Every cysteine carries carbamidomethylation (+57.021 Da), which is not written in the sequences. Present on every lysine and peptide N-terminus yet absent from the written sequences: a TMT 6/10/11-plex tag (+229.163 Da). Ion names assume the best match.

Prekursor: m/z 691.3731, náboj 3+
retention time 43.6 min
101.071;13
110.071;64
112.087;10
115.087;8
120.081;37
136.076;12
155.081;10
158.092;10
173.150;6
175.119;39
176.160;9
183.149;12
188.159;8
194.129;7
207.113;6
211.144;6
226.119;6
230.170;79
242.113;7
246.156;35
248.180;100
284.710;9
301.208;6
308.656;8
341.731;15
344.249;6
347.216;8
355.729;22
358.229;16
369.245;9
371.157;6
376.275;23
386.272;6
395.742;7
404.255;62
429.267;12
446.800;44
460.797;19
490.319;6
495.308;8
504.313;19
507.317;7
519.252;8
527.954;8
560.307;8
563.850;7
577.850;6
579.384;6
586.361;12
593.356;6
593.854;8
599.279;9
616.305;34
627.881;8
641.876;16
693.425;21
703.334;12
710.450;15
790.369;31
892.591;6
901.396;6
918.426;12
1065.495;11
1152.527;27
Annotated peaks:
101.07 Imm-Q
112.09 Imm-R-NH3
120.08 Imm-F
155.08 internal PG
158.09 y(1)-NH3
175.12 y(1)
183.15 internal PL-CO
211.14 internal PL
230.17 whole tag
242.11 internal SPG
246.16 y(2)
308.66 y(6)^2+
347.22 b(4)-NH3^2+
355.73 b(4)^2+
371.16 internal PGSE
386.27 b(1)
395.74 b(5)-NH3^2+
404.26 b(5)^2+
460.80 b(6)^2+
495.31 b(7)-H2O^2+
504.31 b(7)^2+
519.25 y(5)
577.85 b(8)^2+
579.38 b(3)-NH3
599.28 y(6)-NH3
616.31 y(6)
641.88 b(9)^2+
693.43 b(4)-NH3
703.33 y(7)
710.45 b(4)
790.37 y(8)
901.40 y(9)-NH3
918.43 y(9)
1065.50 y(10)
1152.53 y(11)
Putative peptide: RPLNPISFQSSPGSEAR
Posterior probability: 99%
Formula: C87[13C]4H147N26[15N]O28
Calculated monoisotopic mass: 2071.1013 Da
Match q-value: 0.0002
Taxon: Oreochromis niloticus

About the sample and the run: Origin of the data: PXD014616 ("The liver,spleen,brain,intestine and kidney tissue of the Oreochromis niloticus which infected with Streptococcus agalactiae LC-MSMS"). Origin (species): Oreochromis niloticus niloticus. Sample conditions: fraction: 10. Proteins were proteolysed with trypsin. Fragmentation was carried out by HCD, with Q Exactive as the instrument.